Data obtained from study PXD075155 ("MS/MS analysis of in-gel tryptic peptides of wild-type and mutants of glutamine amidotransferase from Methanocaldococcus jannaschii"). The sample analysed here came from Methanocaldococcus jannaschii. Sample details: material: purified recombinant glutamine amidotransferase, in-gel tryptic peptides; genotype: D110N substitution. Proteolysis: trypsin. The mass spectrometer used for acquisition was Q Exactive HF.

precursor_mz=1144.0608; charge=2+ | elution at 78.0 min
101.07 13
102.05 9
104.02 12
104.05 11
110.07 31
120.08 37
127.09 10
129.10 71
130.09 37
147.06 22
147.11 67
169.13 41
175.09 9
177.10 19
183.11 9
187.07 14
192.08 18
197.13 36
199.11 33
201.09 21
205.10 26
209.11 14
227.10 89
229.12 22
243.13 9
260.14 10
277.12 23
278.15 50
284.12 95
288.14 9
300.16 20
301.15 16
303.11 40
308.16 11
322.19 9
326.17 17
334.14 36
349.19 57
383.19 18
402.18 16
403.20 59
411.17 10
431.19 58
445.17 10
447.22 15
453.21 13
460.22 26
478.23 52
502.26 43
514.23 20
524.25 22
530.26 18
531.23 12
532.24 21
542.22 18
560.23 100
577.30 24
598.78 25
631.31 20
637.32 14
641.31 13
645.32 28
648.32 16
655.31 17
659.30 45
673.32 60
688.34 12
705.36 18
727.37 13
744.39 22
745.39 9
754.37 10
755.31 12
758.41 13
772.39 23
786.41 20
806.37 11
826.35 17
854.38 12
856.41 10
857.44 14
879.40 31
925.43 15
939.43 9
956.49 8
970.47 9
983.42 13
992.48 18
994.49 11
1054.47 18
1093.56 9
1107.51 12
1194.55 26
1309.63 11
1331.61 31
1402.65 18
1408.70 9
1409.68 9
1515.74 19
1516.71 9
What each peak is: 147.11 -> y1 +K | 278.15 -> y2 +M | 349.19 -> y3 +A | 478.23 -> y4 +E | 577.30 -> y5 +V | 705.36 -> y6 +Q | 879.40 -> y7 +C[+71.0371] | 992.48 -> y8 +I | 1107.51 -> y9 +D | 1194.55 -> y10 +S | 1331.61 -> y11 +H | 1402.65 -> y12 +A | 1515.74 -> y13 +L | 197.13 -> b2 +VP | 326.17 -> b3 +E | 383.19 -> b4 +G | 530.26 -> b5 +F | 659.30 -> b6 +E | 772.39 -> b7 +I | 1093.56 -> b10 +LAH | 648.32 -> b12++ +SD | 1408.70 -> b13 +I | 129.10 -> y1-H2O | 130.09 -> y1-NH3 | 260.14 -> y2-H2O | 460.22 -> y4-H2O | 688.34 -> y6-NH3 | 308.16 -> b3-H2O | 754.37 -> b7-H2O | 169.13 -> a2 | 502.26 -> a5 | 631.31 -> a6 | 744.39 -> a7 | 284.12 -> PEG internal | 300.16 -> VEA internal | 322.19 -> LAH internal | 334.14 -> EGF internal | 402.18 -> C[+71.0371]QV internal | 431.19 -> PEGF internal | 447.22 -> GFEI internal | 453.21 -> HSDI internal | 560.23 -> PEGFE internal | 673.32 -> PEGFEI internal | 101.07 -> imm(Q) | 102.05 -> imm(E) | 104.05 -> imm(M) | 110.07 -> imm(H) | 120.08 -> imm(F)
Sequences that fit:
1. VPEGFEILAHSDIC[+71.0371]QVEAMK - highly likely, 90%
Mods: propionamide on C14; Elemental formula: C100H159N25O32S2; Calculated mass: 2286.1024 Da; Precursor error: +2.0 ppm; Intensity explained: 61%; Bonds covered: 18 of 19; From protein: GMP synthase [glutamine-hydrolyzing] subunit A (guaAA, Q58970); Protein positions: 132-151; Protein's organism: Methanocaldococcus jannaschii; Neutral mass: 2286.107 Da; Residues whose order the peaks leave open: V1-P2